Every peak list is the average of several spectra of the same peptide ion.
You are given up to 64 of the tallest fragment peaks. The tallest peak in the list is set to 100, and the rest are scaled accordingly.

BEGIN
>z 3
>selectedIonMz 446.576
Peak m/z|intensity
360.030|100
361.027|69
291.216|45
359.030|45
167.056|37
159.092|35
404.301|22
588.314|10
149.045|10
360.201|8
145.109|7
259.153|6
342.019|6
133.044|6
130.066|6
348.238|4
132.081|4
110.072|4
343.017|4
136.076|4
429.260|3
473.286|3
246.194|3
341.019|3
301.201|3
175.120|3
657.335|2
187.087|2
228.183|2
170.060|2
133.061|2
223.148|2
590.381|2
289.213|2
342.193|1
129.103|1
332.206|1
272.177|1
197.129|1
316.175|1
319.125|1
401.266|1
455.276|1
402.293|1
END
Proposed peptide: [+144.1021]-NTIDC[+57.0215]WIK[+144.1021]
How sure: very high
Calculated mass: 1336.7053 Da
Share of listed intensity explained: 31%
Cleavages seen: 7 of 7
Order not fixed by the main ion series: none
Annotated peaks: imm. C(cam) (133.044) | whole tag (145.109) | imm. W (159.092) | b1 (259.153) | y1 (291.216) | a2 (332.206) | b2-H2O (342.193) | b2 (360.201) | y2 (404.301) | b3-H2O (455.276) | b3 (473.286) | b4 (588.314) | y3 (590.381)

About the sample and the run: Derived from Plasmodium falciparum. Spectra were acquired by HCD fragmentation.